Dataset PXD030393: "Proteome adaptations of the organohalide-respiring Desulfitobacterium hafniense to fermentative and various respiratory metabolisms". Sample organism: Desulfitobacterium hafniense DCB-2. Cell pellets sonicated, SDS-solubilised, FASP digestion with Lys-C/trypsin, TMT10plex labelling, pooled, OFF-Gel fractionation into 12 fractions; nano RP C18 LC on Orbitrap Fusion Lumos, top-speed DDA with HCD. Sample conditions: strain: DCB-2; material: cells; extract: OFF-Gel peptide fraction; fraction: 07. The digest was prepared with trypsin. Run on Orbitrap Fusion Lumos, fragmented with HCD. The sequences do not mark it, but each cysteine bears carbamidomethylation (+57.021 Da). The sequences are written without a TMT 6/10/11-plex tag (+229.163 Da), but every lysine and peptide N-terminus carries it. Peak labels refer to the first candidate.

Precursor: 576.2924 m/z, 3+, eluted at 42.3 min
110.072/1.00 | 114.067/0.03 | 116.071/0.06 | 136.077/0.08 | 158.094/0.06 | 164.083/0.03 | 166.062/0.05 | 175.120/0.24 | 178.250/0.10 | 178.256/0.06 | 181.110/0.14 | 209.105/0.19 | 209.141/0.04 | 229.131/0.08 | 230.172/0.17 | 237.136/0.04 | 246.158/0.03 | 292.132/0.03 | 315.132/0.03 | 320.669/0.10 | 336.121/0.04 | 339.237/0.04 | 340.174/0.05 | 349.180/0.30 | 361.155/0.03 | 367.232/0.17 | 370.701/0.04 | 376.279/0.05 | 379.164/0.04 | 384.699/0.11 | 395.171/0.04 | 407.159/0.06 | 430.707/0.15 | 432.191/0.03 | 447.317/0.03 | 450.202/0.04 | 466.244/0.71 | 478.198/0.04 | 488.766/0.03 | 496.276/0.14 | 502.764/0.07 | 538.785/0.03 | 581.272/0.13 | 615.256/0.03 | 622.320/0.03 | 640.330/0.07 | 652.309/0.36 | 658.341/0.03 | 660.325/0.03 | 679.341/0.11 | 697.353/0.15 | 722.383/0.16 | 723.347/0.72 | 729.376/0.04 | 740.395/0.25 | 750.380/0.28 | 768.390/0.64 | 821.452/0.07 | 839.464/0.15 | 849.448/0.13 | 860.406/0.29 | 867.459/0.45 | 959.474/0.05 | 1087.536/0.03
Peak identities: no assignments
Match: unassigned
Neutral mass: 1725.855 Da